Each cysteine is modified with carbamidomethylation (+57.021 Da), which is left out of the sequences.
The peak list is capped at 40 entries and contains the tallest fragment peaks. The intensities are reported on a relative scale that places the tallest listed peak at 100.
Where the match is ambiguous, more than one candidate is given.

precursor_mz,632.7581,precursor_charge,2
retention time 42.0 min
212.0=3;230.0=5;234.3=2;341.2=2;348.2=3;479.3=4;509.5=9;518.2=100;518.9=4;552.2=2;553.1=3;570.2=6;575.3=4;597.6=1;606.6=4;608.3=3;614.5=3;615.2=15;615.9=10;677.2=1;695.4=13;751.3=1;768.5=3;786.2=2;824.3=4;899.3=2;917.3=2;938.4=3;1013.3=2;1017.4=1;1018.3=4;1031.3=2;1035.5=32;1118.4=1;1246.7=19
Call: DNPNESEMNSK
Confidence: 99%
Mods: none; Formula: C48H77N15O23S; Calculated mass: 1263.5037 Da; Matched intensity: 74%; Bond coverage: 10 of 10; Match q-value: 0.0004; Precursor neutral mass: 1263.502 Da; Residues whose order the peaks leave open: none
What each peak is: 212.0 is b2-18, 230.0 is b2, 348.2 is y3, 479.3 is y4, 509.5 is y9-18^2+, 518.2 is y9^2+, 552.2 is b5-18, 553.1 is b5-17, 570.2 is b5, 575.3 is y10^2+, 608.3 is y5, 695.4 is y6, 824.3 is y7, 899.3 is b8-18, 917.3 is b8, 938.4 is y8, 1013.3 is b9-18, 1017.4 is y9-18, 1031.3 is b9, 1035.5 is y9, 1118.4 is b10

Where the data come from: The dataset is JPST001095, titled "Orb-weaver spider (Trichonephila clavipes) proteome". Source organism: Trichonephila clavipes. Sample conditions: material: dragline silk. Cleavage enzyme: trypsin. The data come from LTQ Orbitrap. Low-resolution MS/MS; allow 0.5 m/z on fragment masses.